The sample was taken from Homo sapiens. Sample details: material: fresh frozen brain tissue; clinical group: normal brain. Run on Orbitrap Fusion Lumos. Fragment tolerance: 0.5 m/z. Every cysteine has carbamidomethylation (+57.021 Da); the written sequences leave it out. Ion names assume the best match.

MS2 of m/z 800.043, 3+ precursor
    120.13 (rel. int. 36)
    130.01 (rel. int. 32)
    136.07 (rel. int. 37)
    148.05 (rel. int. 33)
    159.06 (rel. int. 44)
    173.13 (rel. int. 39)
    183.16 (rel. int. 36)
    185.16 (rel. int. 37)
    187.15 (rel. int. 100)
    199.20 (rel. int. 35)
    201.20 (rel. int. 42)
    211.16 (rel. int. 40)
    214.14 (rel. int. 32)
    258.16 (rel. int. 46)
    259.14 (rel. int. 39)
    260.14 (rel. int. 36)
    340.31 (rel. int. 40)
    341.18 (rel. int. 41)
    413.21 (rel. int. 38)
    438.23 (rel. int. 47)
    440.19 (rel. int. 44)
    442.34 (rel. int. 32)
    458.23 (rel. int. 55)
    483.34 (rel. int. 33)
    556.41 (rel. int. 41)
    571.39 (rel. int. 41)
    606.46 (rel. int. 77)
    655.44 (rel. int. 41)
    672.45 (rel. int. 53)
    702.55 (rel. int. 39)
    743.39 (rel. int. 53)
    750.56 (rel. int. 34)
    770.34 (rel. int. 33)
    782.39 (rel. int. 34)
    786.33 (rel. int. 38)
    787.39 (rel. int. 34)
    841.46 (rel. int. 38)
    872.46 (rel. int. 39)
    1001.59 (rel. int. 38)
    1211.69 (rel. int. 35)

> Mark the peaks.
{"b2": 187.15, "y4-H3PO4": 458.23, "y6-H3PO4": 672.45, "b7": 743.39, "a3": 258.16, "a2": 159.06, "y11++": 655.44, "y5-H3PO4": 571.39, "y4": 556.41, "y8-H3PO4": 872.46, "y9-H3PO4": 1001.59, "y7": 841.46, "y6": 770.34}

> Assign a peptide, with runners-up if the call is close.
GEVPCTVTSASPLEEATLS(+79.97)ELK
Conf.: confident

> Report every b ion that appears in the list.
b2 and b7.

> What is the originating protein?
ATP synthase peripheral stalk subunit OSCP, mitochondrial (ATP5PO, P48047), residues 137 to 158.

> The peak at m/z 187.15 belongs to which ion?
The ion b2 accounts for m/z 187.15: the first 2 residues (GE), charge 1+.